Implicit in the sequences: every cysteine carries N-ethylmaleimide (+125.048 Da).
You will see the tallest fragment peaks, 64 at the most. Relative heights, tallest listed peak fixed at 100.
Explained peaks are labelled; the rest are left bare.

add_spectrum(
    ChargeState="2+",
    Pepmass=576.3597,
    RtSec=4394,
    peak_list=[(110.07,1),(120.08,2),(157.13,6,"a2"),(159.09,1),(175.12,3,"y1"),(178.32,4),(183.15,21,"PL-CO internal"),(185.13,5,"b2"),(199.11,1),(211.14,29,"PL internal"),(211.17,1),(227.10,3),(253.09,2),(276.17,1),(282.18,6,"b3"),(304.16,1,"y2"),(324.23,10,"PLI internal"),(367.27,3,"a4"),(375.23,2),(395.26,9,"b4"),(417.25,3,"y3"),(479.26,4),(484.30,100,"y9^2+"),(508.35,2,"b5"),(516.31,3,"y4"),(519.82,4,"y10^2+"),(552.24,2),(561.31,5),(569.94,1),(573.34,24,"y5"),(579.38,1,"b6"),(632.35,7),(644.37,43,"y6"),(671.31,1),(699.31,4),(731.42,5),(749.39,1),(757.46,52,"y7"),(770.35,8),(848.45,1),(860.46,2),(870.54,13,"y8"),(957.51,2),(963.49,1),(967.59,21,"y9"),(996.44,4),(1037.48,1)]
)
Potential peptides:
* LAPLIAGVIER 0.99
Formula: C53H94N14O14
Theoretical neutral mass: 1150.7074 Da
Mass error: -2.2 ppm
Share of listed intensity explained: 84%
Precursor neutral mass: 1150.705 Da
Residues whose order the peaks leave open: none
Probably mixed in: DHIEGFAPEVAWVTR/3 at m/z 576.29, with b2 253.09, y2 276.17, y3 375.23, b5 552.24, y4 561.31, y5 632.35, b6 699.31, y6 731.42, b7 770.35, y7 860.46, y8 957.51, b9 996.44

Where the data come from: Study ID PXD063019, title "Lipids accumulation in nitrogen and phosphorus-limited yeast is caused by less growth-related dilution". Organisms in this study: Yarrowia lipolytica and Rhodotorula toruloides. The sample: strain: IFO0880; material: cells; method: label-free data-dependent acquisition, Orbitrap Fusion Lumos. Digestion protease: trypsin. Fragmentation = HCD.